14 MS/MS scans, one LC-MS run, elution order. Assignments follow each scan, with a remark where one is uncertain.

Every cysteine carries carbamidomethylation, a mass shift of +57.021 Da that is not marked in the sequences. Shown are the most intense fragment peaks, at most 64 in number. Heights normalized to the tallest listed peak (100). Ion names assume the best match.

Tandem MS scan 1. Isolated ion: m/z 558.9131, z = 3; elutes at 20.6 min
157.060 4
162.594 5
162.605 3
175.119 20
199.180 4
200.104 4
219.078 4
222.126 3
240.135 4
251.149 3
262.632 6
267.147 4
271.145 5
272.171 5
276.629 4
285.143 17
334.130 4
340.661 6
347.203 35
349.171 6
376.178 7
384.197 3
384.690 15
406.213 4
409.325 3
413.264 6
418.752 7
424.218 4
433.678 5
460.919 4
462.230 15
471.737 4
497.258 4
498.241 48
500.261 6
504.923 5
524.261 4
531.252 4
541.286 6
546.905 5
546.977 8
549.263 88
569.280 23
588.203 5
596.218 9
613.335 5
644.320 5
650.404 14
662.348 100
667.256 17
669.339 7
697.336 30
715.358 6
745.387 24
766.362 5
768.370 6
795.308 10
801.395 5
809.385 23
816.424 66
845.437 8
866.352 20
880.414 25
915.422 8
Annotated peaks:
| m/z | ion |
|---|---|
| 175.119 | y1 +R |
| 347.203 | y3 +TA |
| 462.230 | y4 +D |
| 549.263 | y5 +S |
| 662.348 | y6 +L |
| 809.385 | y7 +M(+15.99) |
| 880.414 | y8 +A |
| 596.218 | b5 |
| 667.256 | b6 +A |
| 334.130 | b6^2+ |
| 795.308 | b7 +Q |
| 866.352 | b8 +A |
| 433.678 | b8^2+ |
| 531.252 | y5-18 |
| 745.387 | y7-64 |
| 816.424 | y8-64 |
| 384.197 | b4-98 |
| 498.241 | b5-98 |
| 569.280 | b6-98 |
| 285.143 | b6-98^2+ |
| 697.336 | b7-98 |
| 349.171 | b7-98^2+ |
| 768.370 | b8-98 |
| 384.690 | b8-98^2+ |
| 915.422 | b9-98 |
| 200.104 | AQ internal |
| 219.078 | AM(+15.99) internal |
Candidate sequences: {"RTGS(+79.97)NAQAM(+15.99)LSDTAR": 0.65, "RT(+79.97)GSNAQAM(+15.99)LSDTAR": 0.30}
The doubt is over which residue is modified.

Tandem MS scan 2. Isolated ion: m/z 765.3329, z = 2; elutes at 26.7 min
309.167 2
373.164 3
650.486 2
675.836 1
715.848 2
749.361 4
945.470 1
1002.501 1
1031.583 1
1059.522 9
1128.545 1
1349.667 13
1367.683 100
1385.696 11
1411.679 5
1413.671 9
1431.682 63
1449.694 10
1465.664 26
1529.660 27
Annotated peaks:
| m/z | ion |
|---|---|
| 749.361 | y7 |
| 945.470 | y9 +PV |
| 1002.501 | y10 +G |
| 1059.522 | y11 +G |
| 1128.545 | y12-98 |
| 373.164 | b3-98 |
| 1529.660 | precursor |
Candidate sequences: {"RM(+15.99)S(+79.97)GGPVPSASMTR": 0.90}
Molecular formula: C57H101N20O23PS2; Monoisotopic mass: 1528.6527 Da; Error: -1.0 ppm; Share of listed intensity explained: 16%

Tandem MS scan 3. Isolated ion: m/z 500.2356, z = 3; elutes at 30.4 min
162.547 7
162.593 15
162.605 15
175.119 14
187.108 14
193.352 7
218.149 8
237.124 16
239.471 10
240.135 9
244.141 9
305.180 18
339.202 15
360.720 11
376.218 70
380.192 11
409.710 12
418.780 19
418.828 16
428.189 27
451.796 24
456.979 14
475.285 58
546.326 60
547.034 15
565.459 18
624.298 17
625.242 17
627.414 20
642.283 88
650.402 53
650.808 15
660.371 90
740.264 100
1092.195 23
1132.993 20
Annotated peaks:
| m/z | ion |
|---|---|
| 218.149 | y2 +AK |
| 305.180 | y3 +S |
| 376.218 | y4 +A |
| 475.285 | y5 +V |
| 546.326 | y6 +A |
| 660.371 | y7 +N |
| 244.141 | b2 +SR |
| 625.242 | b5 +S(+79.97)DV |
| 740.264 | b6 +D |
| 428.189 | b4-98 |
| 642.283 | b6-98 |
Candidate sequences: {"SRS(+79.97)DVDVNAVASAK": 0.90, "S(+79.97)RSDVDVNAVASAK": 0.10}
The doubt is over which residue is modified.
Molecular formula: C57H100N19O26P; Monoisotopic mass: 1497.6825 Da; Error: +1.7 ppm; Share of listed intensity explained: 57%

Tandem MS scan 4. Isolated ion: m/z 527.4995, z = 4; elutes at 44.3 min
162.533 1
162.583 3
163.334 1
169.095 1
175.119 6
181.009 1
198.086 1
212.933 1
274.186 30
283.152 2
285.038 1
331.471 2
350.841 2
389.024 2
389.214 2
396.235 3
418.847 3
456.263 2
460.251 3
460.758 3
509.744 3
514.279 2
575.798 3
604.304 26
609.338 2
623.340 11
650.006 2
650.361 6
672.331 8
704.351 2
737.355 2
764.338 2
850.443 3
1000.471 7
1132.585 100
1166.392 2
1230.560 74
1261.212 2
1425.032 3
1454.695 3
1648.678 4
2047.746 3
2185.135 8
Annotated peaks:
| m/z | ion |
|---|---|
| 175.119 | y1 +R |
| 274.186 | y2 +V |
| 389.214 | y3 +D |
| 460.251 | y4 +A |
| 604.304 | y6 +GS |
| 764.338 | y7 +C |
| 509.744 | b9^2+ |
| 1230.560 | b11 +PD |
| 672.331 | b12^2+ +L |
| 283.152 | b3-98 |
| 396.235 | b4-98 |
| 1000.471 | b9-18 |
| 460.758 | b9-98^2+ |
| 1132.585 | b11-98 |
| 623.340 | b12-98^2+ |
Candidate sequences: {"RGS(+79.97)LPSRPSPDLCGSADVR": 0.65, "RGSLPS(+79.97)RPSPDLCGSADVR": 0.20, "RGSLPSRPS(+79.97)PDLCGSADVR": 0.15}
The doubt is over which residue is modified.

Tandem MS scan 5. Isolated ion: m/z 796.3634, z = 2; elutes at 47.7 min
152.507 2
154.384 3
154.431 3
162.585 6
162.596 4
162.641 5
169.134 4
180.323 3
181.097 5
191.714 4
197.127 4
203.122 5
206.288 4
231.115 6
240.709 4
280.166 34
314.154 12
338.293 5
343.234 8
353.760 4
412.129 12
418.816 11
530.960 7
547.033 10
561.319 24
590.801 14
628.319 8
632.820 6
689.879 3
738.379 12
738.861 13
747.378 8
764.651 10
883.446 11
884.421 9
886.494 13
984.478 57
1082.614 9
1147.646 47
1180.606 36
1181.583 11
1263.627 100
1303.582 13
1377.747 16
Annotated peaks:
| m/z | ion |
|---|---|
| 343.234 | y3 +PVK |
| 984.478 | y9 |
| 1180.606 | y11 +PV |
| 590.801 | y11^2+ |
| 231.115 | b2 +VM |
| 412.129 | b3 +T(+79.97) |
| 886.494 | y9-98 |
| 1082.614 | y11-98 |
| 1263.627 | y12-98 |
| 314.154 | b3-98 |
| 203.122 | a2 |
| 747.378 | precursor-98^2+ |
| 169.134 | PV-28 internal |
| 197.127 | PV internal |
Candidate sequences: {"VMT(+79.97)PVTSGKTS(+79.97)PVK": 0.60, "VMT(+79.97)PVTSGKT(+79.97)SPVK": 0.20, "VMT(+79.97)PVTS(+79.97)GKTSPVK": 0.10, "something unlisted": 0.10}
The doubt is over which residue is modified.

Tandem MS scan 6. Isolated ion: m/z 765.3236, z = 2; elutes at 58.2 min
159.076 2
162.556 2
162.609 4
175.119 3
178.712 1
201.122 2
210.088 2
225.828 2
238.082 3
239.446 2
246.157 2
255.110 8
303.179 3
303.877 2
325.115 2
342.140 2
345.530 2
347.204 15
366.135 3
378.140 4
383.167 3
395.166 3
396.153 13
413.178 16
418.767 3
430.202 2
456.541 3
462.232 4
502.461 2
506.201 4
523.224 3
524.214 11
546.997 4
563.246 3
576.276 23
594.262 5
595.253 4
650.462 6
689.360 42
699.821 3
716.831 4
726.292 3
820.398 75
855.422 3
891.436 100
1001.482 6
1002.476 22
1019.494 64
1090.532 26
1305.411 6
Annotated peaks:
| m/z | ion |
|---|---|
| 175.119 | y1 +R |
| 246.157 | y2 +A |
| 347.204 | y3 +T |
| 462.232 | y4 +D |
| 576.276 | y5 +N |
| 689.360 | y6 +L |
| 820.398 | y7 +M |
| 891.436 | y8 +A |
| 1019.494 | y9 +Q |
| 1090.532 | y10 +A |
| 159.076 | b2 +TG |
| 1001.482 | y9-18 |
| 1002.476 | y9-17 |
| 342.140 | b4-98 |
| 413.178 | b5-98 |
Candidate sequences: {"TGS(+79.97)NAQAMLNDTAR": 0.95}
Molecular formula: C56H97N20O26PS; Monoisotopic mass: 1528.6341 Da; Error: -1.0 ppm; Share of listed intensity explained: 76%

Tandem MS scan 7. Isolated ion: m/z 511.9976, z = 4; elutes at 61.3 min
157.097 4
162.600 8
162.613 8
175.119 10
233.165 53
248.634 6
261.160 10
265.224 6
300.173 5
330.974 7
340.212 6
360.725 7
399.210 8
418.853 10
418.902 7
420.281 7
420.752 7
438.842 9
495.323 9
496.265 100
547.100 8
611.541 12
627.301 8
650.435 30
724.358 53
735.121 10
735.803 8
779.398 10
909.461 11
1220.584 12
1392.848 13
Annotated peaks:
| m/z | ion |
|---|---|
| 175.119 | y1 +R |
| 399.210 | y3 +SH |
| 496.265 | y4 +P |
| 248.634 | y4^2+ |
| 627.301 | y5 +M |
| 724.358 | y6 +P |
| 261.160 | b2 +FI |
| 233.165 | a2 |
Candidate sequences: {"FILGKNPSEAPS(+79.97)PMPSHR": 0.75, "FILGKNPS(+79.97)EAPSPMPSHR": 0.15}
The doubt is over which residue is modified.

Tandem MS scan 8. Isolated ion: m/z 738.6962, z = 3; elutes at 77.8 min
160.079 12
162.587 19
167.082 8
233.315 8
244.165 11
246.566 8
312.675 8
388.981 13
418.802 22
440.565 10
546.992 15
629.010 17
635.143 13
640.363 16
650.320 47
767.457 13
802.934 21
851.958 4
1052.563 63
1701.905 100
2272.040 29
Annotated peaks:
| m/z | ion |
|---|---|
| 244.165 | y2 +PK |
| 1052.563 | y10 |
| 802.934 | y15^2+ |
| 1701.905 | y16 +P |
Candidate sequences: {"MTIS(+79.97)PPPETKPTLSPSPEPK": 0.40, "MT(+79.97)ISPPPETKPTLSPSPEPK": 0.20, "something unlisted": 0.40}
The doubt is over which residue is modified.

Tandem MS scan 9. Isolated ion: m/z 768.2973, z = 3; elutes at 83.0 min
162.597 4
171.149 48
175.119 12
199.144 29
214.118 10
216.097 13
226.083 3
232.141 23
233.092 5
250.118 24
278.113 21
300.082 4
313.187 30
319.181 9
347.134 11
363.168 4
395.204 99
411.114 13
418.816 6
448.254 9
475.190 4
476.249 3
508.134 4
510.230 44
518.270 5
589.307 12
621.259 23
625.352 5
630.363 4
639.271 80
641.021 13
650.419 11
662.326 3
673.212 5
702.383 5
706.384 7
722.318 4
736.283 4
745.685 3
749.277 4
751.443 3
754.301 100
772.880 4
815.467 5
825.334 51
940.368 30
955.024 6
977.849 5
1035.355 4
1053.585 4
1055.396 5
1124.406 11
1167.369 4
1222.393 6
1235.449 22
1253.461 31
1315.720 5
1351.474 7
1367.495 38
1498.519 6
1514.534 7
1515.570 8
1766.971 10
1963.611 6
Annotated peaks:
| m/z | ion |
|---|---|
| 175.119 | y1 +R |
| 232.141 | y2 +G |
| 395.204 | y3 +Y |
| 510.230 | y4 +D |
| 639.271 | y5 +E |
| 754.301 | y6 +D |
| 825.334 | y7 +A |
| 940.368 | y8 +D |
| 1055.396 | y9 +D |
| 1222.393 | y10 +S(+79.97) |
| 199.144 | b2 +VV |
| 313.187 | b3 +N |
| 476.249 | b4 +Y |
| 621.259 | y5-18 |
| 736.283 | y6-18 |
| 1124.406 | y10-98 |
| 1253.461 | y11-98 |
| 1367.495 | y12-98 |
| 171.149 | a2 |
| 448.254 | a4 |
| 214.118 | VN internal |
| 216.097 | SQ internal |
| 250.118 | NY-28 internal |
| 278.113 | NY internal |
| 363.168 | SQF internal |
Candidate sequences: {"VVNYSQFNES(+79.97)DDADEDYGR": 0.99}
Molecular formula: C93H132N25O42P; Monoisotopic mass: 2301.8699 Da; Error: +0.1 ppm; Share of listed intensity explained: 75%

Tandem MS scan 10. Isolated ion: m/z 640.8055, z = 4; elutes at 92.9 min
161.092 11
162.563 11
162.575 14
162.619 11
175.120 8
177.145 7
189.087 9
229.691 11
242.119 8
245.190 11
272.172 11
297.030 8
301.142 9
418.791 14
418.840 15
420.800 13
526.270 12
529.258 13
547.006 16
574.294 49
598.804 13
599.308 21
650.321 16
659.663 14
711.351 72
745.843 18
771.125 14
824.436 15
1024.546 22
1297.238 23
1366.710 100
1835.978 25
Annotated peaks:
| m/z | ion |
|---|---|
| 175.120 | y1 +R |
| 272.172 | y2 +P |
| 574.294 | y5 +NST |
| 711.351 | y6 +H |
| 824.436 | y7 +L |
| 1024.546 | y9 +SL |
| 598.804 | y11^2+ +GD |
| 1366.710 | y13 +GL |
| 189.087 | b2 +TS |
| 161.092 | a2 |
Candidate sequences: {"TSS(+79.97)LVHSDSSLGLGDSLLHNSTPR": 0.30, "TSSLVHSDS(+79.97)SLGLGDSLLHNSTPR": 0.20, "TSSLVHS(+79.97)DSSLGLGDSLLHNSTPR": 0.20, "TSSLVHSDSS(+79.97)LGLGDSLLHNSTPR": 0.10, "something unlisted": 0.20}
The doubt is over which residue is modified.

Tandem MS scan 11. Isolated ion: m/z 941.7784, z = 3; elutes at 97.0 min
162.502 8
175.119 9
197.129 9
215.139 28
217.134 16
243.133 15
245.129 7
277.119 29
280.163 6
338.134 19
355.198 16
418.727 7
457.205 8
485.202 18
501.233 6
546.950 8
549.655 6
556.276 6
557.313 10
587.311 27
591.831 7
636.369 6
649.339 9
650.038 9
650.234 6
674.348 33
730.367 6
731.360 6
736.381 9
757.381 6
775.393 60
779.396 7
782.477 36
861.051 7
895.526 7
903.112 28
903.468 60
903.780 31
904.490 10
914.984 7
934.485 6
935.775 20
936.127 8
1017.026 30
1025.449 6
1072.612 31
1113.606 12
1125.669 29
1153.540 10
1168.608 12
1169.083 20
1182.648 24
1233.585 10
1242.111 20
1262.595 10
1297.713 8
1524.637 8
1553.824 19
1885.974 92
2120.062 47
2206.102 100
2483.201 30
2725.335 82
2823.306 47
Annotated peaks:
| m/z | ion |
|---|---|
| 175.119 | y1 +R |
| 587.311 | y5 |
| 674.348 | y6 +S |
| 775.393 | y7 +T |
| 1113.606 | y10 +PIK |
| 557.313 | y10^2+ |
| 243.133 | b2 +EL |
| 757.381 | y7-18 |
| 1182.648 | y11-98 |
| 1262.595 | y11-18 |
| 591.831 | y11-98^2+ |
| 649.339 | y12-98^2+ |
| 1553.824 | y14-98 |
| 914.984 | y16-98^2+ |
| 1885.974 | y17-98 |
| 1017.026 | y18-98^2+ |
| 2120.062 | y19-98 |
| 2483.201 | y22-98 |
| 1242.111 | y22-98^2+ |
| 501.233 | b4-18 |
| 215.139 | a2 |
| 935.775 | precursor-18^3+ |
| 2823.306 | precursor |
| 197.129 | PV internal |
| 277.119 | FE internal |
Candidate sequences: {"ELFESSFGFQKQDS(+79.97)PIKTSPVSER": 0.99}
Molecular formula: C122H188N31O44P; Monoisotopic mass: 2822.3164 Da; Error: -1.1 ppm; Share of listed intensity explained: 47%

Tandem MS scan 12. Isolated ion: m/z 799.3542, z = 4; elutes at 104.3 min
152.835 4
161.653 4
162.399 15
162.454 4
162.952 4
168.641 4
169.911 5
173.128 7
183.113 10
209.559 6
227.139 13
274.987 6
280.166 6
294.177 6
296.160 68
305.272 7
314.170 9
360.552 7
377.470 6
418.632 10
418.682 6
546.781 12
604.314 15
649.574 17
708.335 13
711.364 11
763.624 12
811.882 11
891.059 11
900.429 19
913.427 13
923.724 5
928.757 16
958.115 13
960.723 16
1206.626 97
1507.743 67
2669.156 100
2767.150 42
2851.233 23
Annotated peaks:
| m/z | ion |
|---|---|
| 294.177 | y2 +FK |
| 183.113 | y3^2+ +A |
| 1206.626 | y12 |
| 1507.743 | y15 +SVD |
| 811.882 | y16^2+ +D |
| 227.139 | b2 +(+42.01)-AL |
| 314.170 | b3 +S |
| 296.160 | b3-18 |
Candidate sequences: {"(+42.01)-ALSLS(+79.97)QDRSFDDDDSVDGSRPSSAQAAFK": 0.40, "(+42.01)-ALSLSQDRS(+79.97)FDDDDSVDGSRPSSAQAAFK": 0.35, "(+42.01)-ALSLSQDRSFDDDDS(+79.97)VDGSRPSSAQAAFK": 0.10, "something unlisted": 0.15}
The doubt is over which residue is modified.

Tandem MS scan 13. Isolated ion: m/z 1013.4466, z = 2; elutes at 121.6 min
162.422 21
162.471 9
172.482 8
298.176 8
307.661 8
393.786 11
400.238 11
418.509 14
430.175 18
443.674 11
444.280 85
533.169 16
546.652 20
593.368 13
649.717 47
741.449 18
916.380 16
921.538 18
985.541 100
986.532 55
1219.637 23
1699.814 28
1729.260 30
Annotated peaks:
| m/z | ion |
|---|---|
| 444.280 | y4 |
| 741.449 | y7 +SPI |
| 985.541 | y9 +PM(+15.99) |
| 1219.637 | y11 +SF |
| 921.538 | y9-64 |
| 298.176 | SPI internal |
Candidate sequences: {"SSSFGS(+79.97)SSSFPM(+15.99)SPIPSIK": 0.15, "S(+79.97)SSFGSSSSFPM(+15.99)SPIPSIK": 0.10, "SSS(+79.97)FGSSSSFPM(+15.99)SPIPSIK": 0.10, "SS(+79.97)SFGSSSSFPM(+15.99)SPIPSIK": 0.10, "something unlisted": 0.55}
The doubt is over which residue is modified.

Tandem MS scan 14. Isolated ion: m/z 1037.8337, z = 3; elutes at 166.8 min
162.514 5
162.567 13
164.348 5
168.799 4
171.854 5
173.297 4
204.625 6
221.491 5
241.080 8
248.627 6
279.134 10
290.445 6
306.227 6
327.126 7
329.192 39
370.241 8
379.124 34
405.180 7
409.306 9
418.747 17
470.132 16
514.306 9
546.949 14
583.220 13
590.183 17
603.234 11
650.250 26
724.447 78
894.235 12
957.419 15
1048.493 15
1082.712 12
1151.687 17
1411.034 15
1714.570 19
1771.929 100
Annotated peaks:
| m/z | ion |
|---|---|
| 329.192 | y3 +PGR |
| 514.306 | y5 +GK |
| 724.447 | y7 +PL |
| 1151.687 | y11 |
| 1771.929 | y17 |
| 241.080 | b2 +(-17.03)-QE |
| 470.132 | b4-98 |
| 583.220 | b5-98 |
| 957.419 | b8-98 |
Candidate sequences: {"(-17.03)-QES(+79.97)CLFNLSVVPSGYSEISNIPLGKPGR": 0.75, "(-17.03)-QESCLFNLS(+79.97)VVPSGYSEISNIPLGKPGR": 0.10}
The doubt is over which residue is modified.

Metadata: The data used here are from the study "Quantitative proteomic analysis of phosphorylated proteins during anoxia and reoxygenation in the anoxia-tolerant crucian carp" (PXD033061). The sample is from Carassius carassius. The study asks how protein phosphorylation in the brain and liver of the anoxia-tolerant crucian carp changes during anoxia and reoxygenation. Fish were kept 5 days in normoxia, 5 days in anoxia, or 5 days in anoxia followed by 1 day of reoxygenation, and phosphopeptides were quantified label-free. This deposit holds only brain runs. The sample: material: brain; extract: phosphopeptides (TiO2 enrichment). The protease here was trypsin. Spectra were acquired on Q Exactive.